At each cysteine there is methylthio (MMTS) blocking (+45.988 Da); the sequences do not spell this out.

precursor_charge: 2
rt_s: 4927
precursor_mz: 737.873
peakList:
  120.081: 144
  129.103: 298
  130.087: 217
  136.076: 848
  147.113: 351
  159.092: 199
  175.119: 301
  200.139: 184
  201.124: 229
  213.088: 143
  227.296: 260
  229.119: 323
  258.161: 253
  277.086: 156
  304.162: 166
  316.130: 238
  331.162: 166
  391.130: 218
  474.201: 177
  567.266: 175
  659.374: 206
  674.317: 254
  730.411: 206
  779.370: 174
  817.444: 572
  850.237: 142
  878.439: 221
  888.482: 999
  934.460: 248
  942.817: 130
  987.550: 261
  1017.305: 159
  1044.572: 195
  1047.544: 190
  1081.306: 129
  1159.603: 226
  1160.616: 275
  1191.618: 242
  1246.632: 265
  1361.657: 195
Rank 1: IDSN[Deamidated]GVASALLEER
ID confidence: 99%
Chemical formula: C61H103N17O25
Calculated monoisotopic mass: 1473.7311 Da
Matched intensity: 43%
Order not fixed by the main ion series: L10-E12
Explained peaks: {"175.12": "y1", "304.16": "y2", "659.37": "y5", "730.41": "y6", "817.44": "y7", "888.48": "y8", "987.55": "y9", "1044.57": "y10", "1159.60": "y11", "1246.63": "y12", "1361.66": "y13", "229.12": "b2", "201.12": "a2", "1160.62": "y11 13C"}

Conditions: Source organism: Arabidopsis thaliana. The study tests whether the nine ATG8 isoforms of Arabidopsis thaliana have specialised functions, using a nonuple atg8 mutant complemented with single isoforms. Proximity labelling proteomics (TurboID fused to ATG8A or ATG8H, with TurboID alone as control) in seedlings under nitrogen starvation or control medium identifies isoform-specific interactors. Experimental condition: strain: Col-0; material: seedlings, 7-day-old; extract: streptavidin pull-down of biotinylated proteins, on-bead trypsin digest. Protein digestion was performed with trypsin. Precursors were fragmented using HCD; instrument: Orbitrap Exploris 480.